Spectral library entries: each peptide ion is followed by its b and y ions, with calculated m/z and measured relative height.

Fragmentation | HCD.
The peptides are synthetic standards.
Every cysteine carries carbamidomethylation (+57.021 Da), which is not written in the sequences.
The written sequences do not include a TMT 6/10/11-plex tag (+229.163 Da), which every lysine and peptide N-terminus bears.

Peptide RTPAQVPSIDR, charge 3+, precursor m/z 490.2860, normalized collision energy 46
    m/z 175.119 intensiteit 1.000 = y1
    m/z 193.639 intensiteit 0.110 = b1^2
    m/z 244.163 intensiteit 0.050 = b2^2
    m/z 290.146 intensiteit 0.070 = y2
    m/z 294.161 intensiteit 0.050 = y5^2
    m/z 328.208 intensiteit 0.130 = b4^2
    m/z 386.271 intensiteit 0.100 = b1
    m/z 392.237 intensiteit 0.470 = b5^2
    m/z 403.230 intensiteit 0.070 = y3
    m/z 441.772 intensiteit 0.080 = b6^2
    m/z 487.319 intensiteit 0.020 = b2
    m/z 490.262 intensiteit 0.290 = y4
    m/z 533.814 intensiteit 0.050 = b8^2
    m/z 584.372 intensiteit 0.030 = b3
    m/z 587.315 intensiteit 0.710 = y5
    m/z 655.409 intensiteit 0.230 = b4
    m/z 686.383 intensiteit 0.090 = y6
    m/z 783.467 intensiteit 0.230 = b5
    m/z 814.442 intensiteit 0.040 = y7
    m/z 882.536 intensiteit 0.040 = b6
    m/z 885.479 intensiteit 0.030 = y8
    m/z 982.532 intensiteit 0.070 = y9
    m/z 1066.621 intensiteit 0.010 = b8
    m/z 1083.579 intensiteit 0.010 = y10

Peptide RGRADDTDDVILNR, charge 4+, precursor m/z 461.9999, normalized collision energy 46
    m/z 175.119 intensiteit 0.660 = y1
    m/z 193.639 intensiteit 0.020 = b1^2
    m/z 200.469 intensiteit 0.020 = b3^3
    m/z 258.169 intensiteit 0.010 = y4^2
    m/z 262.491 intensiteit 0.480 = b5^3
    m/z 289.162 intensiteit 0.350 = y2
    m/z 300.201 intensiteit 0.090 = b3^2
    m/z 300.833 intensiteit 0.580 = b6^3
    m/z 334.516 intensiteit 0.040 = b7^3
    m/z 335.719 intensiteit 0.090 = b4^2
    m/z 372.858 intensiteit 0.260 = b8^3
    m/z 386.271 intensiteit 0.030 = b1
    m/z 393.233 intensiteit 0.470 = b5^2
    m/z 402.246 intensiteit 1.000 = y3
    m/z 411.200 intensiteit 0.140 = b9^3
    m/z 443.293 intensiteit 0.020 = b2
    m/z 450.746 intensiteit 0.390 = b6^2
    m/z 501.270 intensiteit 0.050 = b7^2
    m/z 515.330 intensiteit 0.390 = y4
    m/z 558.783 intensiteit 0.300 = b8^2
    m/z 614.398 intensiteit 0.030 = y5
    m/z 616.297 intensiteit 0.300 = b9^2

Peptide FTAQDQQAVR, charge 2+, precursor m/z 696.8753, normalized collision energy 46
    m/z 175.119 intensiteit 1.000 = y1
    m/z 274.187 intensiteit 0.120 = y2
    m/z 345.224 intensiteit 0.140 = y3
    m/z 377.239 intensiteit 0.470 = b1
    m/z 473.283 intensiteit 0.100 = y4
    m/z 478.286 intensiteit 0.510 = b2
    m/z 549.323 intensiteit 0.610 = b3
    m/z 601.342 intensiteit 0.800 = y5
    m/z 677.382 intensiteit 0.370 = b4
    m/z 716.369 intensiteit 0.070 = y6
    m/z 792.409 intensiteit 0.630 = b5
    m/z 844.427 intensiteit 0.050 = y7
    m/z 915.464 intensiteit 0.090 = y8
    m/z 920.468 intensiteit 0.170 = b6
    m/z 1016.512 intensiteit 0.090 = y9
    m/z 1048.526 intensiteit 0.060 = b7
    m/z 1119.563 intensiteit 0.010 = b8

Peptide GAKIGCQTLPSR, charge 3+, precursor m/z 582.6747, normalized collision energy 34
    m/z 175.119 intensiteit 0.620 = y1
    m/z 262.151 intensiteit 0.030 = y2
    m/z 287.192 intensiteit 0.050 = b1
    m/z 358.247 intensiteit 0.150 = b3^2
    m/z 359.204 intensiteit 0.280 = y3
    m/z 414.789 intensiteit 0.240 = b4^2
    m/z 443.300 intensiteit 0.170 = b5^2
    m/z 472.288 intensiteit 0.110 = y4
    m/z 523.315 intensiteit 0.190 = b6^2
    m/z 573.336 intensiteit 0.360 = y5
    m/z 587.344 intensiteit 0.430 = b7^2
    m/z 637.868 intensiteit 0.880 = b8^2
    m/z 694.410 intensiteit 1.000 = b9^2
    m/z 701.394 intensiteit 0.080 = y6
    m/z 730.416 intensiteit 0.060 = y11^2
    m/z 786.453 intensiteit 0.300 = b11^2
    m/z 861.425 intensiteit 0.060 = y7
    m/z 918.446 intensiteit 0.120 = y8
    m/z 1031.530 intensiteit 0.060 = y9

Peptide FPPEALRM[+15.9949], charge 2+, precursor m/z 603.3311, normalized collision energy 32
    m/z 166.053 intensiteit 0.086 = y1
    m/z 366.689 intensiteit 0.021 = y6^2
    m/z 377.239 intensiteit 1.000 = b1
    m/z 415.215 intensiteit 0.161 = y7^2
    m/z 474.291 intensiteit 0.065 = b2
    m/z 506.276 intensiteit 0.086 = y4
    m/z 520.808 intensiteit 0.365 = b7^2
    m/z 635.318 intensiteit 0.011 = y5
    m/z 700.387 intensiteit 0.312 = b4
    m/z 732.371 intensiteit 0.086 = y6
    m/z 771.424 intensiteit 0.301 = b5
    m/z 829.424 intensiteit 0.807 = y7
    m/z 884.508 intensiteit 0.172 = b6

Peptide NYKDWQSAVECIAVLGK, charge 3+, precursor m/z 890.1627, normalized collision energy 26
    m/z 344.213 intensiteit 0.050 = b1
    m/z 376.276 intensiteit 0.340 = y1
    m/z 432.771 intensiteit 0.030 = b3^2
    m/z 433.297 intensiteit 1.000 = y2
    m/z 490.284 intensiteit 0.760 = b4^2
    m/z 507.276 intensiteit 0.030 = b2
    m/z 546.381 intensiteit 0.960 = y3
    m/z 583.324 intensiteit 0.120 = b5^2
    m/z 645.450 intensiteit 0.550 = y4
    m/z 647.353 intensiteit 0.380 = b6^2
    m/z 688.394 intensiteit 0.040 = y11^2
    m/z 690.869 intensiteit 0.410 = b7^2
    m/z 716.487 intensiteit 1.000 = y5
    m/z 726.388 intensiteit 0.810 = b8^2
    m/z 775.922 intensiteit 0.780 = b9^2
    m/z 829.571 intensiteit 0.230 = y6
    m/z 840.443 intensiteit 0.820 = b10^2
    m/z 845.463 intensiteit 0.030 = y13^2
    m/z 864.534 intensiteit 0.040 = b3
    m/z 920.459 intensiteit 0.930 = b11^2
    m/z 977.001 intensiteit 0.500 = b12^2
    m/z 979.561 intensiteit 0.240 = b4
    m/z 989.602 intensiteit 0.300 = y7
    m/z 1012.519 intensiteit 0.920 = b13^2
    m/z 1062.053 intensiteit 0.420 = b14^2
    m/z 1081.606 intensiteit 0.030 = y15^2
    m/z 1118.644 intensiteit 0.560 = y8
    m/z 1147.106 intensiteit 0.050 = b16^2
    m/z 1165.641 intensiteit 0.040 = b5
    m/z 1217.713 intensiteit 0.150 = y9
    m/z 1288.750 intensiteit 0.080 = y10
    m/z 1293.699 intensiteit 0.050 = b6
    m/z 1375.782 intensiteit 0.100 = y11
    m/z 1380.731 intensiteit 0.040 = b7
    m/z 1451.768 intensiteit 0.070 = b8
    m/z 1550.837 intensiteit 0.080 = b9
    m/z 1679.879 intensiteit 0.050 = b10
    m/z 1689.920 intensiteit 0.070 = y13

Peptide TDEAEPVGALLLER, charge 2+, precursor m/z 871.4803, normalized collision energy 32
    m/z 175.119 intensiteit 0.690 = y1
    m/z 304.162 intensiteit 0.070 = y2
    m/z 331.218 intensiteit 0.250 = b1
    m/z 417.246 intensiteit 0.080 = y3
    m/z 446.245 intensiteit 0.910 = b2
    m/z 530.330 intensiteit 0.070 = y4
    m/z 575.287 intensiteit 0.420 = b3
    m/z 643.414 intensiteit 0.050 = y5
    m/z 646.325 intensiteit 0.280 = b4
    m/z 714.451 intensiteit 0.040 = y6
    m/z 771.472 intensiteit 0.130 = y7
    m/z 775.367 intensiteit 1.000 = b5
    m/z 967.594 intensiteit 0.780 = y9
    m/z 971.488 intensiteit 0.130 = b7
    m/z 1028.510 intensiteit 0.070 = b8
    m/z 1096.636 intensiteit 0.130 = y10
    m/z 1099.547 intensiteit 0.180 = b9
    m/z 1167.673 intensiteit 0.210 = y11
    m/z 1212.631 intensiteit 0.130 = b10
    m/z 1296.716 intensiteit 0.310 = y12
    m/z 1325.715 intensiteit 0.090 = b11
    m/z 1411.743 intensiteit 0.130 = y13
    m/z 1438.799 intensiteit 0.040 = b12
    m/z 1567.842 intensiteit 0.110 = b13